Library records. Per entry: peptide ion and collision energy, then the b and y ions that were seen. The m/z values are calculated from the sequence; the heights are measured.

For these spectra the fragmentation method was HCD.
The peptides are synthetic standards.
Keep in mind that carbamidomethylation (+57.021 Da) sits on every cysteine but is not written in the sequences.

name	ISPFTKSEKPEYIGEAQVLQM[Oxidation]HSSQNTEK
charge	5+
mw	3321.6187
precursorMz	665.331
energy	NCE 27
# Ion m/z,rel. int.,Ion
147.113,141,y1
201.123,413,b2
276.155,38,y2
377.203,28,y3
440.207,78,y11^3
445.245,31,b4
465.717,33,y8^2
473.230,26,y12^3
491.246,57,y4
526.612,67,b14^3
539.235,118,y9^2
539.595,36,y14^3
569.626,67,b15^3
593.305,55,b16^3
603.264,231,y10^2
619.305,63,y5
622.830,36,b11^2
639.311,33,y17^3
659.806,1000,y11^2
704.361,111,b12^2
706.337,82,y6
709.341,831,y12^2
773.370,249,y13^2
789.414,236,b14^2
793.369,110,y7
798.407,97,b21^3
808.888,127,y14^2
853.935,288,b15^2
889.454,140,b16^2
890.462,81,b8
901.921,147,y16^2
930.428,193,y8
953.483,168,b17^2

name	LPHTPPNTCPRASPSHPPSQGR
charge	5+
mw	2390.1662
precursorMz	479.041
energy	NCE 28
# Ion m/z,rel. int.,Ion
175.119,37,y1
211.144,67,b2
225.129,39,b4^2
272.646,62,y5^2
321.172,1000,y6^2
322.182,95,b6^2
348.203,71,b3
379.203,50,b7^2
447.231,42,y4
449.251,161,b4
458.573,332,y13^3
511.916,119,y14^3
544.284,280,y5
545.599,437,y15^3
558.269,48,b10^2
583.613,438,y16^3
615.964,565,y17^3
616.637,346,b17^3
641.337,346,y6
648.315,425,y18^3
648.988,187,b18^3
681.997,149,y19^3

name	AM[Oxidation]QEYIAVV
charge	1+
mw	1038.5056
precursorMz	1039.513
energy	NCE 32
# Ion m/z,rel. int.,Ion
217.155,22,y2
219.080,422,b2
347.138,709,b3
476.181,1000,b4
639.244,583,b5
752.328,271,b6
823.365,243,b7
922.434,55,b8

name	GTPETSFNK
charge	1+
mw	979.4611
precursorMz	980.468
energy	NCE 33
# Ion m/z,rel. int.,Ion
147.113,60,y1
256.129,16,b3
261.156,344,y2
385.172,48,b4
408.224,347,y3
486.219,52,b5
495.256,398,y4
573.251,51,b6
596.304,449,y5
720.320,22,b7
725.346,57,y6
822.399,1000,y7
834.363,25,b8
923.447,28,y8

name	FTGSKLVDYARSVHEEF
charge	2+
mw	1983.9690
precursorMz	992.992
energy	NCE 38
# Ion m/z,rel. int.,Ion
166.086,211,y1
249.123,419,b2
393.177,137,b4
521.272,105,b5
561.230,369,y4
634.356,283,b6
903.432,107,y7
974.469,181,y8
1137.532,1000,y9
1252.559,583,y10
1351.628,724,y11
1464.712,505,y12

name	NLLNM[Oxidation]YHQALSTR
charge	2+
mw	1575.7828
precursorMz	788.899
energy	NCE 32
# Ion m/z,rel. int.,Ion
175.119,262,y1
228.134,1000,b2
276.167,98,y2
341.218,456,b3
363.199,417,y3
406.722,112,y7^2
455.261,120,b4
476.283,273,y4
488.254,70,y8^2
547.320,584,y5
561.772,109,y9^2
602.297,86,b5
618.793,370,y10^2
675.378,780,y6
731.877,105,y12^2
765.360,37,b6
812.437,917,y7
902.419,81,b7
975.501,571,y8
1030.477,55,b8
1101.515,88,b9
1122.536,167,y9
1214.599,41,b10
1236.579,357,y10
1349.663,148,y11

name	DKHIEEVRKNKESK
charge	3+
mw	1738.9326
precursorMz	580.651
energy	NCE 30
# Ion m/z,rel. int.,Ion
147.113,185,y1
234.145,177,y2
244.129,258,b2
363.187,130,y3
494.272,174,b4
494.799,328,y8^2
623.841,127,y10^2
680.383,383,y11^2
748.913,1000,y12^2
752.357,130,b6
753.905,317,b12^2

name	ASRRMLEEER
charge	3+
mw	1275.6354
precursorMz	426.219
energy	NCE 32
# Ion m/z,rel. int.,Ion
158.092,159,b3^2
159.076,71,b2
175.119,938,y1
236.143,299,b4^2
301.663,107,b5^2
304.162,1000,y2
358.205,87,b6^2
422.727,407,b7^2
433.204,498,y3
481.740,172,y7^2
487.248,762,b8^2
551.769,612,b9^2
562.247,846,y4
675.331,363,y5
806.371,158,y6

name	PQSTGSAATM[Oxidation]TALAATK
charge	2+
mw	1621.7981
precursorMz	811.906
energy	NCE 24
# Ion m/z,rel. int.,Ion
147.113,100,y1
226.119,1000,b2
248.160,188,y2
313.151,298,b3
319.198,218,y3
390.235,220,y4
414.198,160,b4
471.220,48,b5
503.319,95,y5
558.252,99,b6
574.356,62,y6
629.289,111,b7
675.404,74,y7
699.351,51,y15^2
700.326,155,b8
763.380,195,y16^2
801.374,40,b9
822.439,104,y8
923.487,268,y9
994.524,332,y10
1065.561,231,y11
1120.494,50,b12
1152.593,172,y12
1209.614,272,y13
1233.578,74,b13
1304.615,63,b14
1310.662,230,y14
1375.652,48,b15
1397.694,778,y15

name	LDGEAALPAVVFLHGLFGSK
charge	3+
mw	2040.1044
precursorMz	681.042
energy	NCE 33
# Ion m/z,rel. int.,Ion
147.113,34,y1
229.118,52,b2
234.145,38,y2
286.140,57,b3
291.166,79,y3
373.203,31,y7^2
415.182,75,b4
429.745,13,y8^2
438.235,82,y4
486.219,28,b5
503.279,35,y9^2
551.319,23,y5
552.814,42,y10^2
557.257,39,b6
602.348,80,y11^2
608.340,247,y6
637.866,46,y12^2
670.341,23,b7
686.393,1000,y13^2
745.399,305,y7
838.430,17,b9
858.483,179,y8
964.517,18,y19^2
1005.552,343,y9
1104.620,309,y10
1203.688,111,y11
1274.726,63,y12
1371.778,638,y13